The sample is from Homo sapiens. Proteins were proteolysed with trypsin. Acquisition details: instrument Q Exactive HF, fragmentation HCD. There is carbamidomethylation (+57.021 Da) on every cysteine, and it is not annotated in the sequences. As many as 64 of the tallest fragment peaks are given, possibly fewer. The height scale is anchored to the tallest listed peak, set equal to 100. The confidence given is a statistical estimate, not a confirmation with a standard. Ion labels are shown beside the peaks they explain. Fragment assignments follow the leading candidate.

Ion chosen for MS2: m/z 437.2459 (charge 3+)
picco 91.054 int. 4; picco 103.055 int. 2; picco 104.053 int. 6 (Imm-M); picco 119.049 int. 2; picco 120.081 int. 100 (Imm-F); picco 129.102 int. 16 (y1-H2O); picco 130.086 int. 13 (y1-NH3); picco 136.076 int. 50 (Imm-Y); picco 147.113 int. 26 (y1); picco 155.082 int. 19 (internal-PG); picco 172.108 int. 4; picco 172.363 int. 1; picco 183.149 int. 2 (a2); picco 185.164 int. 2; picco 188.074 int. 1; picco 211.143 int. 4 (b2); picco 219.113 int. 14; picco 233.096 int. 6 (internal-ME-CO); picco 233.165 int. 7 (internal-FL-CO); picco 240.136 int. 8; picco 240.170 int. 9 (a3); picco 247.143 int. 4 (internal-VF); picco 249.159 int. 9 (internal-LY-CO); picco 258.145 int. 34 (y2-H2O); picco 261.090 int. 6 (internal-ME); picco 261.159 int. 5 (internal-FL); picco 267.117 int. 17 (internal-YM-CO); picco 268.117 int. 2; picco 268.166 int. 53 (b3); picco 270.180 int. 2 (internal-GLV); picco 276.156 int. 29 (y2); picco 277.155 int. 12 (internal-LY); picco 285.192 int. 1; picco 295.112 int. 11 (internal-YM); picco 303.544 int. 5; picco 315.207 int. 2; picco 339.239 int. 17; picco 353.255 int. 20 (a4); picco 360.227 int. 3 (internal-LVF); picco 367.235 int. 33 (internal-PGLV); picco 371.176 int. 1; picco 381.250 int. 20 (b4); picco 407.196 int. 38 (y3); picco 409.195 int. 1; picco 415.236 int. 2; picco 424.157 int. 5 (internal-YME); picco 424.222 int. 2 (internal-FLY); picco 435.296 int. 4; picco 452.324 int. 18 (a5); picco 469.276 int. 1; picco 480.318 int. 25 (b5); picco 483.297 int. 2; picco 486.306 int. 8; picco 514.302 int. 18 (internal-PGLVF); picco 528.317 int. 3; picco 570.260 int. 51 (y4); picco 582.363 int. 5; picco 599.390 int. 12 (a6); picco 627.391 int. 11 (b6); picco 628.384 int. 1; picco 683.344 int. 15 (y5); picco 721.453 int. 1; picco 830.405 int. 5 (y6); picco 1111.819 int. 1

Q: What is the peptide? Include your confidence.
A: LPGLVFLYMEK
Estimated probability: 0.99
Not ruled out: -

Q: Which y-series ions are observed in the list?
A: y1, y2, y3, y4, y5 and y6.